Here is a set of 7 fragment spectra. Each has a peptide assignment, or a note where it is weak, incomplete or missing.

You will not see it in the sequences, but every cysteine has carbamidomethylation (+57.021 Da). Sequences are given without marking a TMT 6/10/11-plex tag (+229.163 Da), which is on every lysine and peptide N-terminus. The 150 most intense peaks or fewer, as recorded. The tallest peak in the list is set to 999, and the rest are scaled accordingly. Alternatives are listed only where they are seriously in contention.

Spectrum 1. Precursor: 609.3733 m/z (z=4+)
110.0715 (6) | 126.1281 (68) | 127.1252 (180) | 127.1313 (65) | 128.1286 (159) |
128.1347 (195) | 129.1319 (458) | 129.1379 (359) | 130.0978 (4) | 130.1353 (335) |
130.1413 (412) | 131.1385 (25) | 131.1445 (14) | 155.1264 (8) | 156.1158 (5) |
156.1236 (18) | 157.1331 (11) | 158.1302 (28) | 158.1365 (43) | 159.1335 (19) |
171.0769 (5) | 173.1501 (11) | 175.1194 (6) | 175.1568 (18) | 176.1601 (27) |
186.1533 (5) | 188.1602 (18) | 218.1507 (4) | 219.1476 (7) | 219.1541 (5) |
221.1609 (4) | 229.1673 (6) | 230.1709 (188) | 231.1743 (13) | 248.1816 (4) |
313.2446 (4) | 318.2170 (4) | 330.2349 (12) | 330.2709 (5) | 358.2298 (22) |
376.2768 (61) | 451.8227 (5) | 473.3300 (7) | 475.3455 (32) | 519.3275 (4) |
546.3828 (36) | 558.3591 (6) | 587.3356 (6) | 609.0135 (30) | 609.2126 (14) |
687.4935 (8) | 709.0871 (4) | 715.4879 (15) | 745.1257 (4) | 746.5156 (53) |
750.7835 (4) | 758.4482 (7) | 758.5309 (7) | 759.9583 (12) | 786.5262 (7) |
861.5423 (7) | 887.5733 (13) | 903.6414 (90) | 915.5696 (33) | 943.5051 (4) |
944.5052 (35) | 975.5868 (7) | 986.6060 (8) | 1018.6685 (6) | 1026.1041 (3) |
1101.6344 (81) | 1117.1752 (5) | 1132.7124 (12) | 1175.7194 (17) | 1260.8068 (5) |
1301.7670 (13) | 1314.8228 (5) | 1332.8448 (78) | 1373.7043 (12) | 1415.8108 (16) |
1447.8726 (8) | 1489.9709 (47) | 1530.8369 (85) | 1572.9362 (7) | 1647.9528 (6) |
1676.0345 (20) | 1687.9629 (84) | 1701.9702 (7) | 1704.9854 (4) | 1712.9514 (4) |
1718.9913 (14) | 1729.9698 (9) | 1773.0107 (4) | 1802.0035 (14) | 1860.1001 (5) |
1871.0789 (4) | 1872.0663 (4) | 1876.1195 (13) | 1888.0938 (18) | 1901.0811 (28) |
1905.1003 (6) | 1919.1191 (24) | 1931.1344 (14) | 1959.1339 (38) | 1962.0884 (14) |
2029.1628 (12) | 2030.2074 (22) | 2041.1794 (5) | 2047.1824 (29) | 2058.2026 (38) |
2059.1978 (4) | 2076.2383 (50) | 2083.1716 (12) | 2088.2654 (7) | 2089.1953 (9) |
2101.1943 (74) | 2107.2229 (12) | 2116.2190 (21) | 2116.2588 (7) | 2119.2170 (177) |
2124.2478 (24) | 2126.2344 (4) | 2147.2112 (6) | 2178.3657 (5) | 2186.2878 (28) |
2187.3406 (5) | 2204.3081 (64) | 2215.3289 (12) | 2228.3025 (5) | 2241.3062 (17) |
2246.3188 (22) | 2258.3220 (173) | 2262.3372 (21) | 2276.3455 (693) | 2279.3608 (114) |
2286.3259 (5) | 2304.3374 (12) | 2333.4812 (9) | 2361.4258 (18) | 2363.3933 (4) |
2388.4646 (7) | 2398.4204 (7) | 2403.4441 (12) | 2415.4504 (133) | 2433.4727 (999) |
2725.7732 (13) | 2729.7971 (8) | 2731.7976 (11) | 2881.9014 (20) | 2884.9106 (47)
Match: EKAESEKQTIINK
Confidence: 0.25
Alternative assignments: other - 0.75
Neutral mass: 2433.464 Da
Assigned peaks: y1 = 376.2768, y9 2+ = 759.9583, y10 = 1647.9528, y12 = 2076.2383, b9 = 1718.9913, b9-NH3 = 1701.9702, b12-H2O = 2041.1794, whole tag = 230.1709, reporter = 126.1281, reporter = 127.1252, reporter = 127.1313, reporter = 128.1286, reporter = 128.1347, reporter = 129.1319, reporter = 129.1379, reporter = 130.1353, reporter = 130.1413, reporter = 131.1385, reporter = 131.1445, whole tag M+1 = 231.1743

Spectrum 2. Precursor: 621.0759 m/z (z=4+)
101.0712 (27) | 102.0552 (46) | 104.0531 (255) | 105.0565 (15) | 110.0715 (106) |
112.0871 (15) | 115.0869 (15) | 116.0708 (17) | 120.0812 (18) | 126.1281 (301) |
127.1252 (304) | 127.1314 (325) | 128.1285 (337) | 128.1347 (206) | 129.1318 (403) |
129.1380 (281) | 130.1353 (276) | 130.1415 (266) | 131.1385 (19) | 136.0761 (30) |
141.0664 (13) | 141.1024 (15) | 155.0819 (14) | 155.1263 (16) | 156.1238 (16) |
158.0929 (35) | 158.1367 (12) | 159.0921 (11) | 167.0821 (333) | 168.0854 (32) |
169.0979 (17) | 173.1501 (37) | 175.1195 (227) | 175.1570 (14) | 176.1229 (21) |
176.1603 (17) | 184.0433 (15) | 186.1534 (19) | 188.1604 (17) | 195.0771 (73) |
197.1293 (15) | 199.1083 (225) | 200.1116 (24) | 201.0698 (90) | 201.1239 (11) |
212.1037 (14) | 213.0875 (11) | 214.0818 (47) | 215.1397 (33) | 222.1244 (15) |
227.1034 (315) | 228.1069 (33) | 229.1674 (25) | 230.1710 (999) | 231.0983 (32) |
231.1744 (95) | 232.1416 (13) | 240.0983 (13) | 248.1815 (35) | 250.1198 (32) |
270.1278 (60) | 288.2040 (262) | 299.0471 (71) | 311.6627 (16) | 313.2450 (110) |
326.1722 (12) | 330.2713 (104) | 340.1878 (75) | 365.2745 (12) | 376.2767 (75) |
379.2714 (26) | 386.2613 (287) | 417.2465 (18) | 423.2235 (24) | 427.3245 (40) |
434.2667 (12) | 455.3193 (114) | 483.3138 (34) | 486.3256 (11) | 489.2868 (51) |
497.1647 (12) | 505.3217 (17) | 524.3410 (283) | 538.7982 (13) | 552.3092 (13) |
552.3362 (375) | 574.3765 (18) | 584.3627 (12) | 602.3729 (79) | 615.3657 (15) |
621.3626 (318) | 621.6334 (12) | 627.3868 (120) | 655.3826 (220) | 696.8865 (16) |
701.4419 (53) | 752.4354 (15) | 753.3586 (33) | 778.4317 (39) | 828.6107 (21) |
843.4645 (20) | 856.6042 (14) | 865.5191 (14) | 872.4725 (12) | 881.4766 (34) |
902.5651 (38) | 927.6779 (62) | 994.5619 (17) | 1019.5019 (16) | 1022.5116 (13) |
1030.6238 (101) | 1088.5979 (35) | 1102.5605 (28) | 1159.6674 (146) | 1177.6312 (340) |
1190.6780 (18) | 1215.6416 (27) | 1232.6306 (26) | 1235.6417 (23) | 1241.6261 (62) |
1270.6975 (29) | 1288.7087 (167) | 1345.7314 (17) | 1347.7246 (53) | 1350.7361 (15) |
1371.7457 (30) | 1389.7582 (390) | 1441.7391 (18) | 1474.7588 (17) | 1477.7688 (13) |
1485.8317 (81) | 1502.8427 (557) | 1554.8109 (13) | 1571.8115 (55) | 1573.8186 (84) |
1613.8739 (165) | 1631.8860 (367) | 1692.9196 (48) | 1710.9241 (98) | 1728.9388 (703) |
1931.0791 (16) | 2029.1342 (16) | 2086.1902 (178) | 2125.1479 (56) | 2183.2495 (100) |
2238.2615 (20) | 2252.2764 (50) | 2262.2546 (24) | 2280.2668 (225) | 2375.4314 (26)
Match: no confident match
Neutral mass: 2480.274 Da

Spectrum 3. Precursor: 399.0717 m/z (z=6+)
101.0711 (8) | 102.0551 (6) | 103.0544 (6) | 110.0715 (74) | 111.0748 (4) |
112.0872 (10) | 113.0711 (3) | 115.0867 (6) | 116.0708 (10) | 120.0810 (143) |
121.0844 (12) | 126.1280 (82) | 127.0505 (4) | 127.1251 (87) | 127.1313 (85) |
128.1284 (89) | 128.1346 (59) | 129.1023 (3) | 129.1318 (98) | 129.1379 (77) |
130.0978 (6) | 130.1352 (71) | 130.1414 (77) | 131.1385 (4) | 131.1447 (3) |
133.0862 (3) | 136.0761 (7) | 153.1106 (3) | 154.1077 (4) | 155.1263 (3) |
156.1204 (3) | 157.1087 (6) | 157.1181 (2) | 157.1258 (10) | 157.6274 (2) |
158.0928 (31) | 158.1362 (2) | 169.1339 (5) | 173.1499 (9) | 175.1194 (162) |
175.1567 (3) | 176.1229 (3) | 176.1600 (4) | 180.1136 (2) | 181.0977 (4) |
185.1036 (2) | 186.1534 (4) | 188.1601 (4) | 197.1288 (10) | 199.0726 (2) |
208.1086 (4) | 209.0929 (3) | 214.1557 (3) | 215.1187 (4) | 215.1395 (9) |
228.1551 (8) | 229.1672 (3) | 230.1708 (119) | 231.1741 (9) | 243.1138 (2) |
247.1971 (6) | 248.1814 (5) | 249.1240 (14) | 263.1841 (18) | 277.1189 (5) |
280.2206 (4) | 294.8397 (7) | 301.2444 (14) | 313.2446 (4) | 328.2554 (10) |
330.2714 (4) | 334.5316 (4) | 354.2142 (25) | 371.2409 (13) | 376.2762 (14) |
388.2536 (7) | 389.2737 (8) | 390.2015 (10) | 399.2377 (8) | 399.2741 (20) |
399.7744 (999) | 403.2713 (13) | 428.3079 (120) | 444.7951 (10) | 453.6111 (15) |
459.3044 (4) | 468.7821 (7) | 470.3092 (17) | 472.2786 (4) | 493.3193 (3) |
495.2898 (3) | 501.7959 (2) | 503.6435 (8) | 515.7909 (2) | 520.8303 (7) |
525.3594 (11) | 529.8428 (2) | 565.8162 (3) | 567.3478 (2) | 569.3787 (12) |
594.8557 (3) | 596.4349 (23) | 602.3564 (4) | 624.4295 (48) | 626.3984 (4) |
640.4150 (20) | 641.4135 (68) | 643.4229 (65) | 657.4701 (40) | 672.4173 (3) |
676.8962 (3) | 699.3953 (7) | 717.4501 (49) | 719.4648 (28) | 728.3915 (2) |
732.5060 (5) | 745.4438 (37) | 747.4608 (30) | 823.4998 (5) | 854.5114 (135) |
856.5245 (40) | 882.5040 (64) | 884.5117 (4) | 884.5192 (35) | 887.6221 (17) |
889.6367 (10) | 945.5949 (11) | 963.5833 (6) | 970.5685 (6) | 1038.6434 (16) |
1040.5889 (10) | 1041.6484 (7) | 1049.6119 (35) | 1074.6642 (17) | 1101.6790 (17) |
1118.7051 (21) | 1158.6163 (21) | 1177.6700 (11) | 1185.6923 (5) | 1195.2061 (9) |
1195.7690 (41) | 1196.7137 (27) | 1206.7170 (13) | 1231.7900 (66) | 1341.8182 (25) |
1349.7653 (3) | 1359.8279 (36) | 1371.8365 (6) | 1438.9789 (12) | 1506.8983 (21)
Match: no reliable match
Neutral mass: 2388.387 Da

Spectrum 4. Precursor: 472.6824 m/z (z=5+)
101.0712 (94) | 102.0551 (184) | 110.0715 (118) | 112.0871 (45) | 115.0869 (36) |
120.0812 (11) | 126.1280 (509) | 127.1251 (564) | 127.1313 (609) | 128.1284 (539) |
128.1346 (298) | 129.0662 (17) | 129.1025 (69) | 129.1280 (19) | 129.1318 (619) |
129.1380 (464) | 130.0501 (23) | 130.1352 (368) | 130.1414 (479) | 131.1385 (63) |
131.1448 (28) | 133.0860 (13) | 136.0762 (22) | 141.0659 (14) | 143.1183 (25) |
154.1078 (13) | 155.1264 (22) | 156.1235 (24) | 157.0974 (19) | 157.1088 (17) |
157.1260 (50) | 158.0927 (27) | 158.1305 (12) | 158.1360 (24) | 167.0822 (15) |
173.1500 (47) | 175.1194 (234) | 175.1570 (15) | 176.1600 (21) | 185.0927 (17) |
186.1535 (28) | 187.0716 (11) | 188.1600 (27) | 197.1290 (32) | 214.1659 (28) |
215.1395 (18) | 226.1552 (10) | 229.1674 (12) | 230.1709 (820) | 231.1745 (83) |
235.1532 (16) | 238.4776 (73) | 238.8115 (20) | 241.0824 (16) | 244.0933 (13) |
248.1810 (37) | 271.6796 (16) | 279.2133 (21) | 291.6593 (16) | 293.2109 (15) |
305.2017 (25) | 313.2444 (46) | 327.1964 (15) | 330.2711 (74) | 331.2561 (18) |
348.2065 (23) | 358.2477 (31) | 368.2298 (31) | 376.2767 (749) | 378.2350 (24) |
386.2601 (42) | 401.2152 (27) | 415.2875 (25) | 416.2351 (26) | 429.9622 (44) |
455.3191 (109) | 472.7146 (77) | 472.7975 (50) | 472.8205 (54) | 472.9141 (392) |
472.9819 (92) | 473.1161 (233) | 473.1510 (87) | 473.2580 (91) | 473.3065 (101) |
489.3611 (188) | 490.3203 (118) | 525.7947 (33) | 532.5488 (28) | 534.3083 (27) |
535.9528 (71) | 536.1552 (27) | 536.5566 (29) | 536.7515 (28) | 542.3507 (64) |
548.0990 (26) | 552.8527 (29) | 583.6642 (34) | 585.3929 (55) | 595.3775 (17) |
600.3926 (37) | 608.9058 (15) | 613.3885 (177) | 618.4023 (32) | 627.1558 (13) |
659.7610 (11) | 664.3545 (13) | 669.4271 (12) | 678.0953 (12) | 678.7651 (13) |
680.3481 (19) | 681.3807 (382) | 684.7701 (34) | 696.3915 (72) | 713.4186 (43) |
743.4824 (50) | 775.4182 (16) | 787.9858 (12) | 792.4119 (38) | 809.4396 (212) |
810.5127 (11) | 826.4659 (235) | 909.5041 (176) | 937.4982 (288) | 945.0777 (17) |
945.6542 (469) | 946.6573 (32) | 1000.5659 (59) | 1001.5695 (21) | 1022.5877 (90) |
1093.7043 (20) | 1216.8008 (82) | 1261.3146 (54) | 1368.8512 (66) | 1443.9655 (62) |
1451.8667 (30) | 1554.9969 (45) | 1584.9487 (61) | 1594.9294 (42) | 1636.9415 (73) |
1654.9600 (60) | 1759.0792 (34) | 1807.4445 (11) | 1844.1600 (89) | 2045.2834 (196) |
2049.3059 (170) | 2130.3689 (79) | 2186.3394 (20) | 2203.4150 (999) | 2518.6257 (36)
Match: unassigned
Neutral mass: 2358.376 Da

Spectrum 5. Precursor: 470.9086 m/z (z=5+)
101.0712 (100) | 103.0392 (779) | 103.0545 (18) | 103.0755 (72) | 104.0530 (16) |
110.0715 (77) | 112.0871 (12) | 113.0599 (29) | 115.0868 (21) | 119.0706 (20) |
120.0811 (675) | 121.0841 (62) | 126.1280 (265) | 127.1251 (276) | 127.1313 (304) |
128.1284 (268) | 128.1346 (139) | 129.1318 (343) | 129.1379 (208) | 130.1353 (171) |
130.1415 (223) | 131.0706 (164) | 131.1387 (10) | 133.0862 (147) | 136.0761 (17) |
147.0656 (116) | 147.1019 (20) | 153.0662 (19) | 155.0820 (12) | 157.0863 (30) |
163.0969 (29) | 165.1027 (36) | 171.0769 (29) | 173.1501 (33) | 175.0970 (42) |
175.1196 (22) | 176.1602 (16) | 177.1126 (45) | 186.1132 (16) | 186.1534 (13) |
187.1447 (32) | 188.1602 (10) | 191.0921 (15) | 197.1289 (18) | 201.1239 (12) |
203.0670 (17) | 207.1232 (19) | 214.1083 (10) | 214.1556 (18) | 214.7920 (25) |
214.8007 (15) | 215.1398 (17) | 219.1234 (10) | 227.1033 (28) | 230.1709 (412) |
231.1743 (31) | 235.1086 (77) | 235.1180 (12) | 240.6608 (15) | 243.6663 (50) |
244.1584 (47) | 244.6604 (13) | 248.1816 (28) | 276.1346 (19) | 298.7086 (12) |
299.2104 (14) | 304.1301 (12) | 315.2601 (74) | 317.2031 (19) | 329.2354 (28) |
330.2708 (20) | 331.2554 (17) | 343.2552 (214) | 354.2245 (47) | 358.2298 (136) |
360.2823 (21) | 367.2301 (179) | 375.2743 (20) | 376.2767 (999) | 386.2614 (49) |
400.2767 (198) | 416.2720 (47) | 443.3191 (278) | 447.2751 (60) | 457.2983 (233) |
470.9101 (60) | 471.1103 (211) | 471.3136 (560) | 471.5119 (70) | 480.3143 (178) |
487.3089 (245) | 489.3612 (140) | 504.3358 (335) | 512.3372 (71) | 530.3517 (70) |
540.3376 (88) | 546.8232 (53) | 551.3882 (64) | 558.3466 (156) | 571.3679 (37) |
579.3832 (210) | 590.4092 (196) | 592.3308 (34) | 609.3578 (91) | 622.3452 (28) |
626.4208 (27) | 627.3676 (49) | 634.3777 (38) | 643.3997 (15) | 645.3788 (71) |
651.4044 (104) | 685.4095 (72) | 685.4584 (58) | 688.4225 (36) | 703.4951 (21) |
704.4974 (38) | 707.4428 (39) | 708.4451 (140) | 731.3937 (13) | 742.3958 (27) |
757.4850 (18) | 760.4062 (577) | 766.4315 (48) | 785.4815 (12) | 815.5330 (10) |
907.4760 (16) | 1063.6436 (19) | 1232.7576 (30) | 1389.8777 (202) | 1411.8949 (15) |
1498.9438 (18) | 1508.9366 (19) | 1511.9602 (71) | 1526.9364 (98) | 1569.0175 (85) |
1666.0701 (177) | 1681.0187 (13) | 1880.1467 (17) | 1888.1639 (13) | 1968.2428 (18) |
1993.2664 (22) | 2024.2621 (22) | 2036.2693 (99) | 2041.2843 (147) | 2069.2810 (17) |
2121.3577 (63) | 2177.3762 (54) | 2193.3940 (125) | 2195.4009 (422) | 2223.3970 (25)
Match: SVIRPPFKKFSK
Confidence: 0.55
Alternative assignments: other - 0.45
Neutral mass: 2349.507 Da
Assigned peaks: y1 = 376.2767, y7 = 1569.0175, y8 = 1666.0701, b1 = 317.2031, b2 = 416.2720, b4 = 685.4584, p 5+ = 470.9101, immonium R-NH3 = 112.0871, immonium F = 120.0811, whole tag = 230.1709, reporter = 126.1280, reporter = 127.1251, reporter = 127.1313, reporter = 128.1284, reporter = 128.1346, reporter = 129.1318, reporter = 129.1379, reporter = 130.1353, reporter = 130.1415, reporter = 131.1387, immonium F M+1 = 121.0841, whole tag M+1 = 231.1743

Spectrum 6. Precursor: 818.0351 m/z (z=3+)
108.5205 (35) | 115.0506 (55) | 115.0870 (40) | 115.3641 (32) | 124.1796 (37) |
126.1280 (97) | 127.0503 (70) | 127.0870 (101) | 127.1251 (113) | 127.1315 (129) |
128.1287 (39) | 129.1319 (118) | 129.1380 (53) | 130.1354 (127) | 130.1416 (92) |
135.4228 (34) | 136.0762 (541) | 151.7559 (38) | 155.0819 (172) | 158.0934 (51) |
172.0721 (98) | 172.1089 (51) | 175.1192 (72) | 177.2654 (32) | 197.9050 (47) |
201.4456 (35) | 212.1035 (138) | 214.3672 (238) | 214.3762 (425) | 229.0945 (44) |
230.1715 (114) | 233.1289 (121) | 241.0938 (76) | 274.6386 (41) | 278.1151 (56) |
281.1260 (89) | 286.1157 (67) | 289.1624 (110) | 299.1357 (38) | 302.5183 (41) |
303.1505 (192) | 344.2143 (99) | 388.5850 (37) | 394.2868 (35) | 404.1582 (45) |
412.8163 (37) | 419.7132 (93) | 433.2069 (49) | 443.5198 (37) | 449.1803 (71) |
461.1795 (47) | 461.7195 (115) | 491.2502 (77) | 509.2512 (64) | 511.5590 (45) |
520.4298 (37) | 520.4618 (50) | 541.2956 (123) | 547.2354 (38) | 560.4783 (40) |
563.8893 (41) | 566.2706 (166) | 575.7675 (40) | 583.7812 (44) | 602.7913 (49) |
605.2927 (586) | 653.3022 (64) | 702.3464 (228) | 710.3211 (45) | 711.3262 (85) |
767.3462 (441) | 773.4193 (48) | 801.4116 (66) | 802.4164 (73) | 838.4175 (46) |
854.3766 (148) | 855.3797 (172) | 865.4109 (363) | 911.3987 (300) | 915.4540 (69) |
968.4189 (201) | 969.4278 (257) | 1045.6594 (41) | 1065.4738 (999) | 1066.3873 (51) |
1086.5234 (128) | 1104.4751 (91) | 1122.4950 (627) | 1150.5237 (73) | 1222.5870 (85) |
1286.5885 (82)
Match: unidentified
Neutral mass: 2451.083 Da

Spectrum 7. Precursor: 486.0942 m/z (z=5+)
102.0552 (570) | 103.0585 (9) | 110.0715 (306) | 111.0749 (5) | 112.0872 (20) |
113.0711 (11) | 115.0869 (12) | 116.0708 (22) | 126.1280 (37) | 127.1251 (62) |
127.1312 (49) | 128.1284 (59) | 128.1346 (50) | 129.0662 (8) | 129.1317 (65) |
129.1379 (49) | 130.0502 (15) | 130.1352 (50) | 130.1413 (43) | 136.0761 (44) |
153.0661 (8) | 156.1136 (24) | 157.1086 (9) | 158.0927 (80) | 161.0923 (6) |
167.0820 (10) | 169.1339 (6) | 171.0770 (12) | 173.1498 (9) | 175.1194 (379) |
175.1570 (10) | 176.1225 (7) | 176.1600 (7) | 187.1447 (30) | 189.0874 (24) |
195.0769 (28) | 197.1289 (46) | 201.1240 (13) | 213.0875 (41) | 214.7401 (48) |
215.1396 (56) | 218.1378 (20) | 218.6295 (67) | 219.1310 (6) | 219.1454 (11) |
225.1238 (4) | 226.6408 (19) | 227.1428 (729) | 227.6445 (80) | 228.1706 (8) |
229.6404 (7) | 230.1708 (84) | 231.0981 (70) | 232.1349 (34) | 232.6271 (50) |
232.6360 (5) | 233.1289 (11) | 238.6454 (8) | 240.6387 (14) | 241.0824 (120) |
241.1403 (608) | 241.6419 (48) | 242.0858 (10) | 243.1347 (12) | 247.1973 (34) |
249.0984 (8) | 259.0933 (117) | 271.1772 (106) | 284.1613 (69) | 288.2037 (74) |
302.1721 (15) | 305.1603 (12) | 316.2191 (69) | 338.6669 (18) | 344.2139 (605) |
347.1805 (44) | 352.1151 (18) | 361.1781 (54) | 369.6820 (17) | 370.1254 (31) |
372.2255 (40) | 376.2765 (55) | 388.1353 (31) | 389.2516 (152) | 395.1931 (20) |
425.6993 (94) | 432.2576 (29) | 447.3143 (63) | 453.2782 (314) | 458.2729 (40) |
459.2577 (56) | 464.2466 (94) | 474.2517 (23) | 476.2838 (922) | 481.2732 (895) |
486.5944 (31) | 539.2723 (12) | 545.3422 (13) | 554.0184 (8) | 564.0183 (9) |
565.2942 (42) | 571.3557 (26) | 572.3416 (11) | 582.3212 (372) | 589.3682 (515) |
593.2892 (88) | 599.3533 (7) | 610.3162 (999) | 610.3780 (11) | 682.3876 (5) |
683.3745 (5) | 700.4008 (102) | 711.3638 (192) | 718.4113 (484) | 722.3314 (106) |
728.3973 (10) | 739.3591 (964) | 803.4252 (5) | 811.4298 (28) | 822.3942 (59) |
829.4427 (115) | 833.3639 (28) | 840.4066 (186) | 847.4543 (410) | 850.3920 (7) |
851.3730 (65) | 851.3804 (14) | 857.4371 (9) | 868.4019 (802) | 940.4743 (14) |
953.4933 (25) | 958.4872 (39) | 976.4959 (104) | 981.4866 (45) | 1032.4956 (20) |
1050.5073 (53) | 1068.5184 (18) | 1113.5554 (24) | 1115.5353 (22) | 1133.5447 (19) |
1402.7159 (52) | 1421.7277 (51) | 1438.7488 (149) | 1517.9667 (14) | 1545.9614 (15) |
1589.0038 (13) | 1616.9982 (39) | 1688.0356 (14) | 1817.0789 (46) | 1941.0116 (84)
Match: no peptide assigned
Neutral mass: 2425.435 Da

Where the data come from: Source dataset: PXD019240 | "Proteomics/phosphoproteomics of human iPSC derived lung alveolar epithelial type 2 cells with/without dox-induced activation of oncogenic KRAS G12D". The sample was taken from Homo sapiens. Digest: trypsin. The mass spectrometer was Q Exactive HF-X. Note that fragments of known charge are reported as if singly charged.